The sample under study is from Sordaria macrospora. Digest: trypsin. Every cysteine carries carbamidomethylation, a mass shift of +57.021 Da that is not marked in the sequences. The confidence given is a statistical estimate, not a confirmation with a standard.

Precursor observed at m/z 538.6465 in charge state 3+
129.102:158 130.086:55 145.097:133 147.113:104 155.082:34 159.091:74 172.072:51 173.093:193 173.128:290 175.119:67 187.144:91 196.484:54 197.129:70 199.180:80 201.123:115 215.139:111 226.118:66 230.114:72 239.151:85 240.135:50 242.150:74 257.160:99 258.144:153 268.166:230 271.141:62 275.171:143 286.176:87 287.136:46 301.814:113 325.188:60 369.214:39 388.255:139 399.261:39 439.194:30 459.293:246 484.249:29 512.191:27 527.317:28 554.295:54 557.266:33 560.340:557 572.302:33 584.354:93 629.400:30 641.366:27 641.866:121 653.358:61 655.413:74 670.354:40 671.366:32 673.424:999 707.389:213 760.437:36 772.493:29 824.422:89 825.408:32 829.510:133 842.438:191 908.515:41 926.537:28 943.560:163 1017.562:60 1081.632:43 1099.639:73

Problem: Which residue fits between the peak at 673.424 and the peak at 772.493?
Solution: The distance between the peaks is 99.069, which fits the residue mass of valine (V), 99.068.

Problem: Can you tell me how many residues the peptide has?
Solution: 16 residues long.

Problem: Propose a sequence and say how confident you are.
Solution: ATLTQGVNGVLTALQK
Confidence: near certain, 99%

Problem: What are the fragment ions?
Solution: 129.10: y(1)-H2O, 130.09: y(1)-NH3, 145.10: a(2), 147.11: y(1), 155.08: b(2)-H2O, 172.07: internal-NG, 173.09: b(2), 187.14: internal-TL-CO, 197.13: internal-TL-H2O, 215.14: internal-TL, 230.11: internal-TQ, 242.15: internal-LQ, 257.16: y(2)-H2O, 258.14: y(2)-NH3, 268.17: b(3)-H2O, 271.14: internal-GVN, 275.17: y(2), 286.18: b(3), 287.14: internal-TQG, 369.21: b(4)-H2O, 388.26: y(3), 399.26: internal-LTAL, 459.29: y(4), 554.30: b(6)-H2O, 560.34: y(5), 572.30: b(6), 653.36: b(7)-H2O, 655.41: y(6)-H2O, 671.37: b(7), 673.42: y(6), 772.49: y(7), 824.42: b(9)-H2O, 825.41: b(9)-NH3, 829.51: y(8), 842.44: b(9), 926.54: y(9)-NH3, 943.56: y(9), 1081.63: y(11)-H2O, 1099.64: y(11)

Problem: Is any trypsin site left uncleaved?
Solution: None.

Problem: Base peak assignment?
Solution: It is y(6) at m/z 673.424: the last 6 residues (LTALQK), charge 1+.

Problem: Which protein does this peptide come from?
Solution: Uncharacterized protein (SMACR_01474, A0A8S8ZUC3), residues 891 to 906.